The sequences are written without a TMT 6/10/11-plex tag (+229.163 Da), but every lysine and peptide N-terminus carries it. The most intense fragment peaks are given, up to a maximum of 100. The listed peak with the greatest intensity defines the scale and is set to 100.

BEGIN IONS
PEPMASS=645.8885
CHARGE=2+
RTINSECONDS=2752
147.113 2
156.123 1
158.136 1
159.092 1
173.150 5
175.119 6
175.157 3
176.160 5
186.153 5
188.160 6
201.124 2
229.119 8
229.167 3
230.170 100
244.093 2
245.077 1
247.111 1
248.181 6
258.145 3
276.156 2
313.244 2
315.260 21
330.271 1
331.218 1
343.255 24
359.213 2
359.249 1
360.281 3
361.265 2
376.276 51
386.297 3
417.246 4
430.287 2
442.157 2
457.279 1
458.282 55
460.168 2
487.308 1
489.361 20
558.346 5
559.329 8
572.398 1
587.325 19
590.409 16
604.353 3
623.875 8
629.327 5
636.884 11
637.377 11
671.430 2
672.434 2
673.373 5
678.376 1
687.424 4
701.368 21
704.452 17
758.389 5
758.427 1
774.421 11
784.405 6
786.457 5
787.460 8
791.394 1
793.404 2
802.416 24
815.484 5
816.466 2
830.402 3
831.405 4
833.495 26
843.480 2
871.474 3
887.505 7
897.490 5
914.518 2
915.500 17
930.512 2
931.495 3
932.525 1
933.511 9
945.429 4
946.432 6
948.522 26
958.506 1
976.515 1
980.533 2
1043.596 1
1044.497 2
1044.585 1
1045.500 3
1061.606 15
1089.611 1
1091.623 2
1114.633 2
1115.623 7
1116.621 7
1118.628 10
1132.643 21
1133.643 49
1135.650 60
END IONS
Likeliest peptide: LDENTLK, probability 0.99
Elemental formula: C51[13C]8H101N11[15N]2O18
Theoretical neutral mass: 1289.7597 Da
Precursor mass error: +2.2 ppm
Bonds covered: 6 of 6
Observed mass: 1289.762 Da
Fragment assignments:
376.276  y1
489.361  y2
590.409  y3
704.452  y4
833.495  y5
417.246  y5 2+
948.522  y6
343.255  b1
458.282  b2
587.325  b3
701.368  b4
802.416  b5
915.500  b6
359.249  y1-NH3
572.398  y3-H2O
687.424  y4-NH3
815.484  y5-H2O
816.466  y5-NH3
930.512  y6-H2O
931.495  y6-NH3
784.405  b5-H2O
897.490  b6-H2O
315.260  a1
430.287  a2
559.329  a3
673.373  a4
774.421  a5
887.505  a6
636.884  prec-H2O 2+
637.377  prec-NH3 2+
244.093  internal EN
245.077  internal DE
460.168  internal DENT
230.170  cleaved tag

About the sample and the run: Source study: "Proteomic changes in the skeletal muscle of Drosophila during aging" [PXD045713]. The sample comes from Drosophila melanogaster. The protein sample was treated with trypsin for digestion. These are HCD spectra acquired on Orbitrap Fusion.